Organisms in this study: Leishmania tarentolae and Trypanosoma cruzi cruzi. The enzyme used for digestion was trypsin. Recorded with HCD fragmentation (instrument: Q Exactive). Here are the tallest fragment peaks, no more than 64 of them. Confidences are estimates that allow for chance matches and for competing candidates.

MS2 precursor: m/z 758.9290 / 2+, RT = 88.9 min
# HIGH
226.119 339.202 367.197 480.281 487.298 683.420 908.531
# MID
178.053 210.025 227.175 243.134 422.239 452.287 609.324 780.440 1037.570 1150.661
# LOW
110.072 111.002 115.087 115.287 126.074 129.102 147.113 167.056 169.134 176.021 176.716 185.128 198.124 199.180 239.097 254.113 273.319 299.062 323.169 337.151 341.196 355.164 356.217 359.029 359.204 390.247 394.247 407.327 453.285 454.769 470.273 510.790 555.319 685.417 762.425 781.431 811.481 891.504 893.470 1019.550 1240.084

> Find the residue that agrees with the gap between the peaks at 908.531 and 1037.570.
That is a gap of 129.039, so it matches glutamate (E) (residue mass 129.043).

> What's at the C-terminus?
The residue is lysine (K).

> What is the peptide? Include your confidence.
1) (-17.03)-QAALLEPQPVPSRK: 0.99

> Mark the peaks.
129.102 -> y1-H2O; 147.113 -> y1; 185.128 -> internal-AL; 199.180 -> internal-LL-CO; 226.119 -> a3; 227.175 -> internal-LL; 243.134 -> internal-LE; 254.113 -> b3; 323.169 -> internal-PQP; 337.151 -> internal-EPQ-H2O; 339.202 -> a4; 341.196 -> internal-PSR; 355.164 -> internal-EPQ; 356.217 -> internal-LLE; 367.197 -> b4; 390.247 -> y3; 422.239 -> internal-PQPV; 452.287 -> a5; 454.769 -> y8^2; 470.273 -> y4-NH3; 480.281 -> b5; 487.298 -> y4; 609.324 -> b6; 683.420 -> y6; 811.481 -> y7; 891.504 -> y8-NH3; 908.531 -> y8; 1037.570 -> y9; 1150.661 -> y10